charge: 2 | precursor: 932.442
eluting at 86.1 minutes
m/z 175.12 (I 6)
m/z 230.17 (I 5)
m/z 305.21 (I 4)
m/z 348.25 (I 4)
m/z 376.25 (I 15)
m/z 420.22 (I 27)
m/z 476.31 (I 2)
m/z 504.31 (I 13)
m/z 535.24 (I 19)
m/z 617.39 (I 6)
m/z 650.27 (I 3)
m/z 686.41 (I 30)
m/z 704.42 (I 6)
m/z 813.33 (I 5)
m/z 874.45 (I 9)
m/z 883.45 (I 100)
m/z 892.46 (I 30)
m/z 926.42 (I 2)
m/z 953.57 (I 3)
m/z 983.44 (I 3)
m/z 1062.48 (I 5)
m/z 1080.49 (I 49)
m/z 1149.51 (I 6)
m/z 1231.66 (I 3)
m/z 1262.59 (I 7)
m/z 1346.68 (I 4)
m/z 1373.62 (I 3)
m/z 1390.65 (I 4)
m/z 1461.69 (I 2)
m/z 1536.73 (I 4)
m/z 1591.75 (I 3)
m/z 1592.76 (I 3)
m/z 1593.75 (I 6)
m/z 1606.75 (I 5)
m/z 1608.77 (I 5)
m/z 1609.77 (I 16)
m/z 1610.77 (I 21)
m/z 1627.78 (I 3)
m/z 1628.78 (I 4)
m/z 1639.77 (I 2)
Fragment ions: 175.12 (y1 +R), 420.22 (y4 +SSA), 535.24 (y5 +D), 650.27 (y6 +D), 813.33 (y7 +Y), 926.42 (y8 +L), 983.44 (y9 +G), 1080.49 (y10 +P), 376.25 (b1 +[+304.2071]-A), 504.31 (b2 +Q), 617.39 (b3 +L), 1062.48 (y10-H2O), 1149.51 (y11-H3PO4), 1262.59 (y12-H3PO4), 1390.65 (y13-H3PO4), 686.41 (b4-H3PO4), 953.57 (b7-H3PO4), 1231.66 (b9-H3PO4), 1346.68 (b10-H3PO4), 348.25 (a1), 476.31 (a2), 883.45 (precursor-H3PO4^2), 305.21 (whole tag)
Rank 1: [+304.2071]-AQLS[+79.9663]PGLYDDSSAR (98%)
Modified residues: a TMTpro tag on the N-terminus and phosphorylation on S4
Share of listed intensity explained: 72%
Bonds covered: 11 of 13
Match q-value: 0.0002

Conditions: Sample conditions: fraction: 5. The peptides come from proteins digested with trypsin. Peptide fragmentation: HCD.